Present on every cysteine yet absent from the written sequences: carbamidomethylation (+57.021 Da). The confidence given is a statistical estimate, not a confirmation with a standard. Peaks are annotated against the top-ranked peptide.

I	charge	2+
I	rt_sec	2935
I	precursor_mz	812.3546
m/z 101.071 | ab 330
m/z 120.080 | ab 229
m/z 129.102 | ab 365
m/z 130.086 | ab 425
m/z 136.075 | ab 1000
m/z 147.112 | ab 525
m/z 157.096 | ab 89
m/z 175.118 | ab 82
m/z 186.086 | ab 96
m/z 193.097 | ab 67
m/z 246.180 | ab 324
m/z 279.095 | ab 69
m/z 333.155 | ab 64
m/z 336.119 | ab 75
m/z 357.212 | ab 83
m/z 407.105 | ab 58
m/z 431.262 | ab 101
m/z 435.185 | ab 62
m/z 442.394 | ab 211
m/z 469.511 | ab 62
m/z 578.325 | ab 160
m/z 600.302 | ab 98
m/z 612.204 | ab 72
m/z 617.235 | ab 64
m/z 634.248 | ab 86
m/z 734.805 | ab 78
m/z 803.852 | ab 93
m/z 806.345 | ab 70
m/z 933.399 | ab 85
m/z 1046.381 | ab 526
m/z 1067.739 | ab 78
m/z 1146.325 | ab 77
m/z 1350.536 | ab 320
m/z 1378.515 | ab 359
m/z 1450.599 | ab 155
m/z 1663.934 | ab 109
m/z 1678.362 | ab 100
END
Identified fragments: 101.071 imm Q, 120.080 imm F, 129.102 a2+, 130.086 y1-NH3+, 136.075 imm Y, 147.112 y1+, 157.096 b2+, 186.086 int GQ, 246.180 y2+, 279.095 int YD, 333.155 int FGQ, 336.119 int GYD, 357.212 y3-NH3+, 431.262 y4+, 435.185 b4+, 578.325 y5+, 933.399 y8+, 1046.381 b9+, 1350.536 a12+, 1378.515 b12+
Ranked matches:
#1 VGYDQQMSDFGQVK + a sodium ion in place of a proton (+21.982 Da) (site open) | fairly confident, 90%
Source protein: Benzoyl-CoA reductase, subunit C (HMPREF9195_01437, A0AA87NRR8)
Position in protein: 354-367
Measured neutral mass: 1622.695 Da

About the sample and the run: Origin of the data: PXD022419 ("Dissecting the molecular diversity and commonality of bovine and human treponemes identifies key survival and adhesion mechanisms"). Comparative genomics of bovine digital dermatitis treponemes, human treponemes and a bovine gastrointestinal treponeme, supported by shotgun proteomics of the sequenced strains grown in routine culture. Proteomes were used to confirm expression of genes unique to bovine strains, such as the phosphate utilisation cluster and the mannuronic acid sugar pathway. The sample: material: cell pellet. Protease: trypsin. Instrument: Q Exactive.